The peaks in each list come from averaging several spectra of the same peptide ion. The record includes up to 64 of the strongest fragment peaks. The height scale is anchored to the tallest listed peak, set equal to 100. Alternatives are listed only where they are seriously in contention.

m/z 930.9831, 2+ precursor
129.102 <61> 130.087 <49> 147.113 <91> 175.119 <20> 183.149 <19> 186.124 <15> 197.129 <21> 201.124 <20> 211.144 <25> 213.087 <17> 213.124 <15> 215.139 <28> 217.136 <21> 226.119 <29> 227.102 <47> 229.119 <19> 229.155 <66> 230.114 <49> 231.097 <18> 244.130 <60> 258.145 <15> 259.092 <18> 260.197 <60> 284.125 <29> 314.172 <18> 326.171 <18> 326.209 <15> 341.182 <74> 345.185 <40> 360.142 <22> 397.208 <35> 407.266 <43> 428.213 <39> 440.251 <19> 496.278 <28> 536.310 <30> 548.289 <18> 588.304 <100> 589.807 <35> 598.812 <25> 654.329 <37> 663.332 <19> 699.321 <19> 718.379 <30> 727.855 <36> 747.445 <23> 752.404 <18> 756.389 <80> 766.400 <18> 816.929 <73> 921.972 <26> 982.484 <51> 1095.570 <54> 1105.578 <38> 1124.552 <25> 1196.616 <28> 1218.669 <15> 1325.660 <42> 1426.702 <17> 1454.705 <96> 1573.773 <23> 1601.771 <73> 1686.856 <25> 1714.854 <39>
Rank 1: VEERELPELTEEFIK
Confidence: high
Molecular formula: C83H133N19O29; Theoretical neutral mass: 1859.9517 Da; Matched intensity: 66%; Stretches of unproven order: V1-E2, R4-E5, P7-E8
Assigned peaks: 129.102 is y1-H2O; 130.087 is y1-NH3; 147.113 is y1; 183.149 is internal LP-CO; 197.129 is internal LT-H2O; 201.124 is a2; 211.144 is internal LP; 213.087 is internal TE-H2O; 215.139 is internal LT; 227.102 is internal PE; 229.119 is b2; 231.097 is internal TE; 259.092 is internal EE; 260.197 is y2; 360.142 is internal TEE; 407.266 is y3; 536.310 is y4; 548.289 is b9++; 589.807 is b10-H2O++; 598.812 is b10++; 654.329 is b11-H2O++; 663.332 is b11++; 699.321 is internal PELTEE; 727.855 is b12++; 752.404 is y12++; 756.389 is b6; 766.400 is y6; 816.929 is y13++; 921.972 is prec-H2O++; 982.484 is b8; 1095.570 is b9; 1105.578 is y9; 1196.616 is b10; 1218.669 is y10; 1325.660 is b11; 1426.702 is a12; 1454.705 is b12; 1573.773 is a13; 1601.771 is b13; 1686.856 is a14; 1714.854 is b14

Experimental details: Species sampled: Escherichia coli. Fragmentation: HCD.